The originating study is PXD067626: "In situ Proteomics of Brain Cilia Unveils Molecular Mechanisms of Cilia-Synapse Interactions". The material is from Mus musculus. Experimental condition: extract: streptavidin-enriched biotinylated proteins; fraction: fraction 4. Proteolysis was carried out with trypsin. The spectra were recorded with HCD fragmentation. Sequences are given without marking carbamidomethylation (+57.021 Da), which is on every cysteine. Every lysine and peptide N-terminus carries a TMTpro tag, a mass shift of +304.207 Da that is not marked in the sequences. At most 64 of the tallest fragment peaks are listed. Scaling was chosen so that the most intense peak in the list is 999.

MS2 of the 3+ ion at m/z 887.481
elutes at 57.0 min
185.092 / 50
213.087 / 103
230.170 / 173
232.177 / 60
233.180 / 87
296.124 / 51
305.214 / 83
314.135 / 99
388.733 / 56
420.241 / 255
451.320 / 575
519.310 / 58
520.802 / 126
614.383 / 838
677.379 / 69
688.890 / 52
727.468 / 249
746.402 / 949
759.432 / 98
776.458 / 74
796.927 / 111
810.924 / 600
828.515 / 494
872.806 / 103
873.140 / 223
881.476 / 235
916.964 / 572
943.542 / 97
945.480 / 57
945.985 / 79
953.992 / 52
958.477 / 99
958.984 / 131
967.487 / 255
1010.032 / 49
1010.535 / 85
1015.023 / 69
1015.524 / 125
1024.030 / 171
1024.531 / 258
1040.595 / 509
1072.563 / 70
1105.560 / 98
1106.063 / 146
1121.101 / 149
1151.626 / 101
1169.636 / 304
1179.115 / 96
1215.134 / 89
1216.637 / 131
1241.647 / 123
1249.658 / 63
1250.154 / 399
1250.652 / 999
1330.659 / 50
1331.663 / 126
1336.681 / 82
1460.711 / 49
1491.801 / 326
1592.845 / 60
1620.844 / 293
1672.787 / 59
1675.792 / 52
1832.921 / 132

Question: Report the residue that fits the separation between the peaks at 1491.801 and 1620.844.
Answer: The peaks are 129.043 apart, matching glutamate (E) with residue mass 129.043.

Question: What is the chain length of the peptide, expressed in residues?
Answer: Number of residues: 18.

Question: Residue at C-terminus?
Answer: Lysine, K.

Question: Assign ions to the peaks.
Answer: 185.092: PD-CO internal, 213.087: PD internal, 296.124: PDT-H2O internal, 305.214: tag ion, 314.135: PDT internal, 388.733: b4++, 420.241: b1, 451.320: y1, 519.310: b2, 520.802: y6++, 614.383: y2, 688.890: b10++, 727.468: y3, 746.402: b11++, 759.432: b4-NH3, 776.458: b4, 810.924: b12++, 828.515: y4, 881.476: precursor-H2O+++, 916.964: b14++, 943.542: y5, 958.477: b15-H2O++, 958.984: b15-NH3++, 967.487: b15++, 1015.023: b16-H2O++, 1015.524: b16-NH3++, 1024.030: b16++, 1024.531: b16++ isotope, 1040.595: y6, 1105.560: b17++, 1106.063: b17++ isotope, 1121.101: y17++, 1151.626: y7-H2O, 1169.636: y7, 1491.801: b11, 1592.845: a12, 1620.844: b12, 1832.921: b14

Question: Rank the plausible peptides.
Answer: DVTRPTITTSDEPDTLYK (0.99)

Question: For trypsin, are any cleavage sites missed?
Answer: No site was missed.

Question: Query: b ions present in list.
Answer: b1, b2, b4, b10, b11, b12, b14, b15, b16 and b17.

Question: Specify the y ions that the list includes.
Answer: y1, y2, y3, y4, y5, y6, y7 and y17.

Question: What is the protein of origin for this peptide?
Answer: Small ribosomal subunit protein uS10m (Mrps10, Q80ZK0), residues 16 to 33.